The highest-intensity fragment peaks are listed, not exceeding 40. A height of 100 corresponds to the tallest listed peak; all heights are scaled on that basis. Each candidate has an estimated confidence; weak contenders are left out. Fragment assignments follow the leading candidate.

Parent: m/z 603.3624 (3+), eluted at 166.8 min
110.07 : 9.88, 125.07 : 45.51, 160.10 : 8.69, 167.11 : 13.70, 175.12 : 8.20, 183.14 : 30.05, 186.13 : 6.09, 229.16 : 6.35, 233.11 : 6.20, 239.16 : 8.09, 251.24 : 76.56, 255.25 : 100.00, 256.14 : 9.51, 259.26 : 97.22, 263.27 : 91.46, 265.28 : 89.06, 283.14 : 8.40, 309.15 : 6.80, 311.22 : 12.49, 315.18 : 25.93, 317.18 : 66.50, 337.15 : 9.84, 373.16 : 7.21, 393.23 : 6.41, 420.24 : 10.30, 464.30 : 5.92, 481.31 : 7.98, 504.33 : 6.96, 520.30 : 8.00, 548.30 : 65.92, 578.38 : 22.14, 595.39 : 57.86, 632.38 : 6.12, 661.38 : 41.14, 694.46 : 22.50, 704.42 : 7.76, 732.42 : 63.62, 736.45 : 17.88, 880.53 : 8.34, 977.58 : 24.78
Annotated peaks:
y1 175.12
y5 595.39
y6 694.46
y7 880.53
y8 977.58
b1 420.24
b2 548.30
b3 661.38
b4 732.42
y4-NH3 481.31
a2 520.30
a4 704.42
Best match: [TMTpro]-DQLAVPWVPPLLR (confidence 0.99)
Modifications: a TMTpro tag on the N-terminus; Elemental formula: C80[13C]7H139N19[15N]2O20; Monoisotopic mass: 1807.0681 Da; Matched intensity: 29%; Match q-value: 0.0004; Neutral mass: 1807.065 Da

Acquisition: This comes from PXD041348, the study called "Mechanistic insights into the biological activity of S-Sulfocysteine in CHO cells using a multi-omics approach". The sample is from Cricetulus griseus. Experimental condition: run type: fraction series; strain: CHO-K1 GS; material: cells; extract: tryptic peptides, high pH reversed-phase fraction; fraction: fraction 4. Peptides were generated by digestion with trypsin. Mass spectrometer: timsTOF Pro.